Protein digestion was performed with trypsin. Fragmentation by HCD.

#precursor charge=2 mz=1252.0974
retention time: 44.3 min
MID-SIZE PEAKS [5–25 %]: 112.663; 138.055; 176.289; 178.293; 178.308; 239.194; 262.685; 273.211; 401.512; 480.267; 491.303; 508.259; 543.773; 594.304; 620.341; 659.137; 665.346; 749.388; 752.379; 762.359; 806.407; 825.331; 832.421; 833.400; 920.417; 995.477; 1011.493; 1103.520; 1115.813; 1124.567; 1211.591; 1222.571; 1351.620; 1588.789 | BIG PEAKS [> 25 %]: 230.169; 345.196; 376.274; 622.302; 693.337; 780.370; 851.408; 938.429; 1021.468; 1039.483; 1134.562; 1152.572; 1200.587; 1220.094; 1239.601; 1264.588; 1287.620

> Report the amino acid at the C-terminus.
K (lysine).

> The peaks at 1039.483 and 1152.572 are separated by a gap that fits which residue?
The match is leucine or isoleucine (L/I): gap 113.089, residue mass 113.084.

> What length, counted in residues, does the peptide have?
Its length is 19 residues.

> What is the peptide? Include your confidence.
(tmt)-DYNASASTISPPSSM(ox)EEDK(tmt)
Estimated probability: 99%

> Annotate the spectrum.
{"tag ion": 230.169, "b1": 345.196, "y1": 376.274, "a2": 480.267, "y2": 491.303, "b2": 508.259, "a3": 594.304, "y3": 620.341, "b3": 622.302, "a4": 665.346, "b4": 693.337, "y4": 749.388, "a5": 752.379, "b5-H2O": 762.359, "b5": 780.370, "y5-CH4SO": 832.421, "b6-H2O": 833.400, "b6": 851.408, "a8": 1011.493, "b8-H2O": 1021.468, "b8": 1039.483, "b9-H2O": 1134.562, "b9": 1152.572, "y9-CH4SO": 1200.587, "prec-CH4SO^2": 1220.094, "b10-NH3": 1222.571, "b10": 1239.601, "y9": 1264.588, "y10-CH4SO": 1287.620, "y10": 1351.620, "y13-CH4SO": 1588.789}

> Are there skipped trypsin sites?
The peptide contains none.

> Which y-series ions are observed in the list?
y1, y2, y3, y4, y9 and y10.

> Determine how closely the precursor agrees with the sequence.
Expected m/z 1252.0992; deviation -1.4 ppm.

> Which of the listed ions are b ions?
b1, b2, b3, b4, b5, b6, b8, b9 and b10.